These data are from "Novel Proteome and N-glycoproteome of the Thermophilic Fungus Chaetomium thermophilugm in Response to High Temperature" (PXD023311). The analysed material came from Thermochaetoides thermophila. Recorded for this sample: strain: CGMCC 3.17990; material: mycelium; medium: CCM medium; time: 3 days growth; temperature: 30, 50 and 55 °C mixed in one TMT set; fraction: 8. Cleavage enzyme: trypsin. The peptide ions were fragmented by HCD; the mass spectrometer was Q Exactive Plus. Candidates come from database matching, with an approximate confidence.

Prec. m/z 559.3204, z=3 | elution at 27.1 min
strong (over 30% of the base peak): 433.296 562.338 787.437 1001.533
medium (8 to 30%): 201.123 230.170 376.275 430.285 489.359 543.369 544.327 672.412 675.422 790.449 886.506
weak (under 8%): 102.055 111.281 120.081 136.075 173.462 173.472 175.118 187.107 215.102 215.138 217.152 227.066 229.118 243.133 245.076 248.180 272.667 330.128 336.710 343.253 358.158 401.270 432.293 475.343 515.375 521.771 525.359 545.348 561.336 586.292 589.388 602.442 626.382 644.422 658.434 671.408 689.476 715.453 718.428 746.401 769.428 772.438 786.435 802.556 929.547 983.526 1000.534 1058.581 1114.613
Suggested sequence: [+229.1629]-LSIEDVDLQ[+0.9840]GK[+229.1629], probability 0.99
Chemical formula: C68[13C]8H128N14[15N]2O25 | Calculated monoisotopic mass: 1674.9446 Da | Mass error: -3.1 ppm | Explained intensity: 87% | Protein match: Phosphoglycerate kinase (CTHT_0037370, G0S7X8) | Position in protein: 7-17 | Species: Chaetomium thermophilum | Measured neutral mass: 1674.939 Da | Order not shown by the fragments: none
Ion assignments: 376.275 y1 | 433.296 y2 | 217.152 y2^2+ | 562.338 y3 | 675.422 y4 | 790.449 y5 | 343.253 b1 | 430.285 b2 | 543.369 b3 | 672.412 b4 | 787.437 b5 | 886.506 b6 | 1001.533 b7 | 1114.613 b8 | 544.327 y3-H2O | 772.438 y5-H2O | 525.359 b3-H2O | 769.428 b5-H2O | 983.526 b7-H2O | 515.375 a3 | 187.107 internal DV-CO | 201.123 internal SI | 215.102 internal DV | 215.138 internal IE-CO | 227.066 internal ED-H2O | 229.118 internal DL | 243.133 internal IE | 245.076 internal ED | 330.128 internal DVD | 358.158 internal IED | 102.055 Imm-E | 230.170 tag ion